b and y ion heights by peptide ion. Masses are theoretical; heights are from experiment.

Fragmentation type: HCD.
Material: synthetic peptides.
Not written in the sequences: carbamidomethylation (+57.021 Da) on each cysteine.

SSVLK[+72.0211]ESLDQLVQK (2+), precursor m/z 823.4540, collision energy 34
147.113  92 y1
175.071  16 b2
274.140  88 b3
275.171  45 y2
374.240  69 y3
387.224  30 b4
487.324  36 y4
587.340  10 b5
615.382  32 y5
730.409  45 y6
843.493  32 y7
930.525  93 y8
1059.568  100 y9
1259.684  68 y10
1372.768  20 y11

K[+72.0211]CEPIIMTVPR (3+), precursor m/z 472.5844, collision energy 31
175.119  5 y1
272.172  3 y2
302.168  1 y5^2
350.670  1 b5^2
358.710  1 y6^2
371.240  2 y3
472.288  100 y4
472.733  1 b7^2
528.299  1 y9^2
572.791  1 b9^2
603.328  5 y5
716.412  2 y6
829.496  1 y7

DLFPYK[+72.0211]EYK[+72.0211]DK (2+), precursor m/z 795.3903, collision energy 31
147.113  17 y1
229.118  69 b2
262.140  28 y2
376.187  9 b3
462.256  21 y3
473.239  3 b4
477.743  1 y6^2
559.274  4 y7^2
607.801  100 y8^2
625.319  28 y4
681.335  19 y9^2
722.338  3 b10^2
754.362  32 y5
954.478  24 y6
1117.541  9 y7
1214.594  78 y8
1361.662  5 y9